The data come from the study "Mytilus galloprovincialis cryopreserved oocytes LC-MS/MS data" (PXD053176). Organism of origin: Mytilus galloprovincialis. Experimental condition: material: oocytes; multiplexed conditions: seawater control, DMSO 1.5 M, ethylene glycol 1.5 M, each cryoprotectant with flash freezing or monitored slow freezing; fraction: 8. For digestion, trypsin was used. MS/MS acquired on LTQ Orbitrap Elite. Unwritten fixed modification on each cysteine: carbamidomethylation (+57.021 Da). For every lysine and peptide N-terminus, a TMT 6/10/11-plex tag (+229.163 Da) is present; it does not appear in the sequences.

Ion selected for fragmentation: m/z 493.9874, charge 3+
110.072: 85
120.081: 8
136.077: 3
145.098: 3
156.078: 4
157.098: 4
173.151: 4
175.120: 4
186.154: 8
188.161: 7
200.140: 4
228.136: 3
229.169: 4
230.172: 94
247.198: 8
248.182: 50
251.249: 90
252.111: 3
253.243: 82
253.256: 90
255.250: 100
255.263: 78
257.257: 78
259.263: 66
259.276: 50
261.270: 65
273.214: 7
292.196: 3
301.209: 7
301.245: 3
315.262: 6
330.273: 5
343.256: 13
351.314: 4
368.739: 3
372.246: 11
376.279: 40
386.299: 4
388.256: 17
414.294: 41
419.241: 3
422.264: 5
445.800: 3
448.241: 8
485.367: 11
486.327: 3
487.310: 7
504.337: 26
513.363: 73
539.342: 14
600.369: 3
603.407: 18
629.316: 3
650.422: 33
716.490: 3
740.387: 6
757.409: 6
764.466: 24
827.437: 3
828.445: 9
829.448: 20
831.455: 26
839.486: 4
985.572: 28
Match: LAVHNLVQK
Match confidence: confident, 99%
Modified residues: only the fixed ones; Calculated monoisotopic mass: 1478.9339 Da; Error: +4.4 ppm; Observed mass: 1478.940 Da; Residues the ladder does not order: none
What each peak is:
* 230.17 = cleaved tag
* 110.07 = Imm-H
* 513.36 = b3
* 414.29 = b2
* 376.28 = y1
* 650.42 = b4
* 504.34 = y2
* 764.47 = b5
* 603.41 = y3
* 343.26 = b1
* 485.37 = a3
* 487.31 = y2-NH3
* 315.26 = a1
* 386.30 = a2
* 486.33 = y2-H2O
* 716.49 = y4